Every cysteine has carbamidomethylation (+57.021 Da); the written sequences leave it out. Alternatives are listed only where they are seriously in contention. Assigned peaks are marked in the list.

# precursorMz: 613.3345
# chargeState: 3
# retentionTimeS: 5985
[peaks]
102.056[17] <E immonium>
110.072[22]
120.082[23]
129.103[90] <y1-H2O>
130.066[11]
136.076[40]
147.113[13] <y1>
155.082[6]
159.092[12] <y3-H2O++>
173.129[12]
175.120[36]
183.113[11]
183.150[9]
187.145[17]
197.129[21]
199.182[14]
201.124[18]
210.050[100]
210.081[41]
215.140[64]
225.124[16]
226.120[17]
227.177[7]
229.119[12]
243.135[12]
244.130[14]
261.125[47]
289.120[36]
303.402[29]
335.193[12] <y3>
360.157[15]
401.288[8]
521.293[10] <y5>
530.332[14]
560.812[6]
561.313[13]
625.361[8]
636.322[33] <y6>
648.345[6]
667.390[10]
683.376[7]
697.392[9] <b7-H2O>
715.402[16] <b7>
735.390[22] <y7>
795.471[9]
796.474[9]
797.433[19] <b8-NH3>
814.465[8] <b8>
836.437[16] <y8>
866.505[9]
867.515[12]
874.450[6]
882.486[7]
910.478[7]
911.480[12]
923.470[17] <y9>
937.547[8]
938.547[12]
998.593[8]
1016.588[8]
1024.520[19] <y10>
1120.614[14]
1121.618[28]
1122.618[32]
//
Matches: {"VKSGIETVTSTVDSVTSK": "99%"}
PTMs: none | Formula: C77H136N20O31 | Calculated monoisotopic mass: 1836.9680 Da | Mass error: +7.4 ppm | Explained intensity: 26% | Cleavages seen: 9 of 17 | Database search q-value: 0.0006 | Source protein: MICOS complex subunit Mic60 (Mitofilin, P91928) | Species: Drosophila melanogaster | Neutral mass: 1836.982 Da | Order not shown by the fragments: V1-T7, S14-V15, T16-S17

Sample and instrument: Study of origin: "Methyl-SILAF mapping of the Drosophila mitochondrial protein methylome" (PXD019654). The specimen is from Drosophila melanogaster. Proteins were proteolysed with trypsin. Fragmentation = HCD.